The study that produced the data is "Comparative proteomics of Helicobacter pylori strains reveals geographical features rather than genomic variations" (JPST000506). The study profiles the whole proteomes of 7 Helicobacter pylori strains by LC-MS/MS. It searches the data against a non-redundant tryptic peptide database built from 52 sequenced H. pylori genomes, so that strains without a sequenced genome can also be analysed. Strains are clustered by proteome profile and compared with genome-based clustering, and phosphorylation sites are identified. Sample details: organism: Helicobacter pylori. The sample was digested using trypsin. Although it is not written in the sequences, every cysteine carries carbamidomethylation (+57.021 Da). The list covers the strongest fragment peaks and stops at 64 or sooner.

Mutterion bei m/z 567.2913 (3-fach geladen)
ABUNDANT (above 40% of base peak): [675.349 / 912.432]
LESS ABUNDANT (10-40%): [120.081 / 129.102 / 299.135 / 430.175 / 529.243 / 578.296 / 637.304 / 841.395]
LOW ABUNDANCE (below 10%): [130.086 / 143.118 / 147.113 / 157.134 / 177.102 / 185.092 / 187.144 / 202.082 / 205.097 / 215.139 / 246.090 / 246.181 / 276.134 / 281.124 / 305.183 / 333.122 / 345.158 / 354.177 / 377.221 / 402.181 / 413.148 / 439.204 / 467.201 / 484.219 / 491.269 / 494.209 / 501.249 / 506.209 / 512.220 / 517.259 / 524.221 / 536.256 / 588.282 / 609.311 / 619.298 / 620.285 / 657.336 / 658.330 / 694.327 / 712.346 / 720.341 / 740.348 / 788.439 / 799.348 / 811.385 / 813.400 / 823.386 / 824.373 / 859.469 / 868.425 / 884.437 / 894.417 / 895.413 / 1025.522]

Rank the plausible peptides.
#1 TGGNHGIGFAIPSNMVK	confident

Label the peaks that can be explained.
| m/z | ion |
|---|---|
| 675.349 | y6 |
| 912.432 | b10 |
| 430.175 | int PSNM |
| 841.395 | b9 |
| 299.135 | int PSN |
| 120.081 | immonium F |
| 129.102 | y1-H2O |
| 578.296 | y5 |
| 529.243 | int PSNMV |
| 637.304 | b7 |
| 694.327 | b8 |
| 813.400 | a9 |
| 884.437 | a10 |
| 147.113 | y1 |
| 524.221 | b6 |
| 788.439 | y7 |
| 281.124 | int PSN-H2O |
| 130.086 | y1-NH3 |
| 609.311 | a7 |
| 895.413 | b10-NH3 |
| 491.269 | y4 |
| 1025.522 | b11 |
| 333.122 | int SNM |
| 467.201 | b5 |
| 246.181 | y2 |
| 439.204 | a5 |
| 177.102 | int GF-CO |
| 894.417 | b10-H2O |
| 205.097 | int GF |
| 377.221 | y3 |
| 823.386 | b9-H2O |
| 657.336 | y6-H2O |
| 202.082 | int SN |
| 246.090 | int NM |
| 859.469 | y8 |
| 276.134 | int GFA |
| 185.092 | int PS |
| 345.158 | int NMV |
| 619.298 | b7-H2O |
| 824.373 | b9-NH3 |
| 506.209 | b6-H2O |

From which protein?
HtrA (htrA, A0A5P6A7K8, Helicobacter pylori), residues 244 to 260 (shared; other genes: 27).

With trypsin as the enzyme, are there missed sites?
No, none.

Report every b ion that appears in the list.
b5, b6, b7, b8, b9, b10 and b11.

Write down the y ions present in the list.
y1, y2, y3, y4, y5, y6, y7 and y8.